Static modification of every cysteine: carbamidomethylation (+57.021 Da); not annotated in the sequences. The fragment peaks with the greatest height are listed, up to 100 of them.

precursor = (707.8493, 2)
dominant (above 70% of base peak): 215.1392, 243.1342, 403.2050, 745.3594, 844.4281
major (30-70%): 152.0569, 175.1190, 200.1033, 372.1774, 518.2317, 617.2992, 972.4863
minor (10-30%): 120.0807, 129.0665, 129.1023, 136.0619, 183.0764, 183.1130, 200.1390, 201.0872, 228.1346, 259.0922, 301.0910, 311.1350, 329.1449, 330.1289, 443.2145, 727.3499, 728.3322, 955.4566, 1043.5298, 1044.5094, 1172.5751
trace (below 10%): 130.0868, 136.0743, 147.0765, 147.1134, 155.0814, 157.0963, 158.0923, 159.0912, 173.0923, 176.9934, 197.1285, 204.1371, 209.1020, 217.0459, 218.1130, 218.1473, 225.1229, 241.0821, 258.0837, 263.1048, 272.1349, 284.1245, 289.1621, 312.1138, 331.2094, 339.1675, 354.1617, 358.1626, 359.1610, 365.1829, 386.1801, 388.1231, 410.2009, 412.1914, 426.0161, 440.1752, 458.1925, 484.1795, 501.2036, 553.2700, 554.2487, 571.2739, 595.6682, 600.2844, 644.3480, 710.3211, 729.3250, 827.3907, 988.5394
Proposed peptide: LEEAQVQVDNNR (confidence 99%)
Mods: none; Chemical formula: C57H95N19O23; Calculated monoisotopic mass: 1413.6848 Da; Matched intensity: 71%; Bond coverage: 10 of 11; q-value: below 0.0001; Protein match: YicC family protein (PMI3150, B4F0W2); Position in protein: 189-200; Neutral mass: 1413.684 Da; Order taken from the database: L1-E2
Peak labels:
158.09,y1-NH3
173.09,internal-EA-CO
175.12,y1
183.08,internal-EA-H2O
200.10,internal-AQ
200.14,internal-QV-CO
201.09,internal-EA
215.14,a2
225.12,b2-H2O
228.13,internal-QV
241.08,internal-EE-H2O
243.13,b2
259.09,internal-EE
272.13,y2-NH3
289.16,y2
311.14,internal-EAQ-H2O
329.14,internal-EAQ
330.13,internal-EEA
372.18,b3
386.18,y3-NH3
403.21,y3
443.21,b4
501.20,y4-NH3
518.23,y4
554.25,b5-NH3
571.27,b5
617.30,y5
727.35,y6-H2O
728.33,y6-NH3
745.36,y6
844.43,y7
955.46,y8-NH3
972.49,y8
1043.53,y9
1172.58,y10

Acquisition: The study covers Candida albicans and Proteus mirabilis HI4320. Experimental condition: strain: HI4320; medium: KBM cell culture medium; treatment: none (unconditioned medium); time: 5 h. For digestion, trypsin was used. Spectra were acquired on Q Exactive HF.